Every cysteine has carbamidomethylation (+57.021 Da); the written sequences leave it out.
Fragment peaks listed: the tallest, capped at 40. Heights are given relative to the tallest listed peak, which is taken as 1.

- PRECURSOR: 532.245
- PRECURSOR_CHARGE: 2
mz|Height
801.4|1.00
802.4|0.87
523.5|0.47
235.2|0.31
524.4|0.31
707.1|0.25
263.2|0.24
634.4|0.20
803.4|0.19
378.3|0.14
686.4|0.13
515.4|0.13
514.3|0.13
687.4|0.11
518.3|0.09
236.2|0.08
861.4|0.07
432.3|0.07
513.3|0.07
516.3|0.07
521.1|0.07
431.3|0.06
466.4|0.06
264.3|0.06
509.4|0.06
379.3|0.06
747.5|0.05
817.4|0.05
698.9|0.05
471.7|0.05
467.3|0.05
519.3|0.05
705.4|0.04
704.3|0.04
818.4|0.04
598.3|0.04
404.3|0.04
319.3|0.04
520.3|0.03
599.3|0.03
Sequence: YVDYGGFSR - 0.99
Theoretical neutral mass: 1062.4771 Da
Explained intensity: 34%
Cleavages seen: 3 of 8
Neutral mass: 1062.475 Da
Labelled peaks: {"466.4": "y4+", "686.4": "y6+ +YG", "801.4": "y7+ +D", "263.2": "b2+ +YV", "378.3": "b3+ +D", "598.3": "b5+ +YG", "235.2": "a2+", "861.4": "a8+"}

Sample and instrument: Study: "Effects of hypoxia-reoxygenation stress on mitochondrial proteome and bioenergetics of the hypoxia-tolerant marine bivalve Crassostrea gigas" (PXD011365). In terms of species, the sample is from Magallana gigas. Conditions of this sample: material: gill mitochondria; extract: phosphoprotein-enriched mitochondrial proteins. Proteins were subjected to digestion with trypsin. MS2 resolution: low (0.5 m/z tolerance).